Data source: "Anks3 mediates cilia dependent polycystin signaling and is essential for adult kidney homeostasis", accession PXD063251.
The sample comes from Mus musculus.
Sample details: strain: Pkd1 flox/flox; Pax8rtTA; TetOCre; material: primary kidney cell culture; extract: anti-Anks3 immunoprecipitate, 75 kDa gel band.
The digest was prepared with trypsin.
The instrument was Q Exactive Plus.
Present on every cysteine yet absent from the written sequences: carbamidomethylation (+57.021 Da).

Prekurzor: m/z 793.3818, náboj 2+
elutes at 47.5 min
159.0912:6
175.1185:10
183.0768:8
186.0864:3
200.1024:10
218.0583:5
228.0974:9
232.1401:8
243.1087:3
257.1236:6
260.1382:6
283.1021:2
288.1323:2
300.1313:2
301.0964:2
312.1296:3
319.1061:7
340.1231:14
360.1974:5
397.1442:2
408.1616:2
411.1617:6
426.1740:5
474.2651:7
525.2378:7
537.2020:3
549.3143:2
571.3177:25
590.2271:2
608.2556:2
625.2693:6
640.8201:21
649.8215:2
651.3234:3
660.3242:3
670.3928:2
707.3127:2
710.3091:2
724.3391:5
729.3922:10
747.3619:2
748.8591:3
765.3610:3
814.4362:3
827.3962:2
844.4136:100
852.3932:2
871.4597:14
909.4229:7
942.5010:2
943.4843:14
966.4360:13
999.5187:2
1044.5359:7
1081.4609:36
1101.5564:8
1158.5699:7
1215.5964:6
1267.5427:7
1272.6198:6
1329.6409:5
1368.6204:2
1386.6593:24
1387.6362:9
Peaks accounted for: {"175.12": "y1", "232.14": "y2", "474.27": "y4", "660.32": "y6", "747.36": "y7", "844.41": "y8", "943.48": "y9", "1044.54": "y10", "1101.56": "y11", "1158.57": "y12", "1215.60": "y13", "1272.62": "y14", "1329.64": "y15", "1386.66": "y16", "200.10": "b2", "257.12": "b3", "827.40": "y8-17", "748.86": "y17-18(2+)", "183.08": "b2-17", "411.16": "b6-17", "625.27": "b9-18", "724.34": "b10-18", "966.44": "b13-17", "186.09": "internal QG", "243.11": "internal QGG", "300.13": "internal QGGG"}
Ranked matches:
- AQGGGGGGTVPSGELEGR (99%)
Modified residues: none | Elemental formula: C63H104N22O26 | Matched intensity: 53% | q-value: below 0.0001 | From protein: Laminin subunit gamma-2 (Lamc2, G5E874) | Protein positions: 638-655 | Observed mass: 1584.749 Da